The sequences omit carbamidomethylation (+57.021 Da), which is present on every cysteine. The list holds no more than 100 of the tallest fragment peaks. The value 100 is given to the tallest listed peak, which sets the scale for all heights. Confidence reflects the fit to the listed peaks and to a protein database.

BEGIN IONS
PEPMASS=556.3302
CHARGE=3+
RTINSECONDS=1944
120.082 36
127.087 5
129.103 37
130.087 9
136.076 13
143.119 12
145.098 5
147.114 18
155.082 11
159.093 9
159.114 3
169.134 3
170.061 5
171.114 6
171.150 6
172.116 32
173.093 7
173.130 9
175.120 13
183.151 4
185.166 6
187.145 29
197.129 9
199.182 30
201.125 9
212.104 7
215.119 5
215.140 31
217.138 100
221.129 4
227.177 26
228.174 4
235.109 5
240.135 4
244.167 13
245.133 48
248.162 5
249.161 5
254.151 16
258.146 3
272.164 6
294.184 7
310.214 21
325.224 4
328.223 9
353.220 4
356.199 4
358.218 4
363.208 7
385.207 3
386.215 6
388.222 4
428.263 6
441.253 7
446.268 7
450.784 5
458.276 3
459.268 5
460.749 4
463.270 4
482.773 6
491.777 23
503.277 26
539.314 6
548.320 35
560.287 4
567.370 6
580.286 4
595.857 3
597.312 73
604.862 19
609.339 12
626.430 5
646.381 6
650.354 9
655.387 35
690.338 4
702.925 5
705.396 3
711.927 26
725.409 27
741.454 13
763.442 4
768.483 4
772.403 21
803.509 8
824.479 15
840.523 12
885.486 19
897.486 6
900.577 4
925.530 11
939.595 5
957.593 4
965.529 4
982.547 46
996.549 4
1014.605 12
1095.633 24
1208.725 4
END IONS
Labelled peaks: y1 +R 175.120, y3 +PN 386.215, y5 +PN 597.312, y6 +K 725.409, y6(2+) 363.208, y7 +V 824.479, y8 +T 925.530, y8(2+) 463.270, y9 +G 982.547, y9(2+) 491.777, y10 +L 1095.633, y10(2+) 548.320, y11 +I 1208.725, y11(2+) 604.862, y12(2+) +T 655.387, y13(2+) +I 711.927, b2 +ML 245.133, b3 +I 358.218, b4 +T 459.268, y5-NH3 580.286, y9-NH3 965.529, y9-H2O(2+) 482.773, y10-H2O(2+) 539.314, y11-H2O(2+) 595.857, y12-H2O(2+) 646.381, y13-H2O(2+) 702.925, b4-H2O 441.253, a2 217.138, internal-LG-CO 143.119, internal-LG 171.114, internal-TV-CO 173.130, internal-IT-CO 187.145, internal-IT-H2O 197.129, internal-LI-CO 199.182, internal-TV 201.125, internal-PN 212.104, internal-IT 215.140, internal-LI 227.177, internal-GTV-H2O 240.135, internal-LGT-H2O 254.151, internal-GTV 258.146, internal-LGT 272.164, internal-LIT-H2O 310.214, internal-VKP 325.224, internal-LIT 328.223
First choice: MLITILGTVKPNPNR (99%)
Modified residues: none; Elemental formula: C74H131N21O20S; Intensity explained: 62%; Bond coverage: 11 of 14; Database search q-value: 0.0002; Neutral mass: 1665.969 Da; Order not fixed by the main ion series: M1-L2, P11-N12, P13-N14

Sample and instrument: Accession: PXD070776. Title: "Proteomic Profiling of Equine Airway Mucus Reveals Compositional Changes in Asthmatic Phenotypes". Species of origin: Equus caballus. Sample details: material: airway mucus from bronchoalveolar lavage fluid; extract: Alcian Blue precipitated mucus pellet, FASP tryptic digest. The proteins were cleaved with trypsin. Setup: Q Exactive HF, HCD.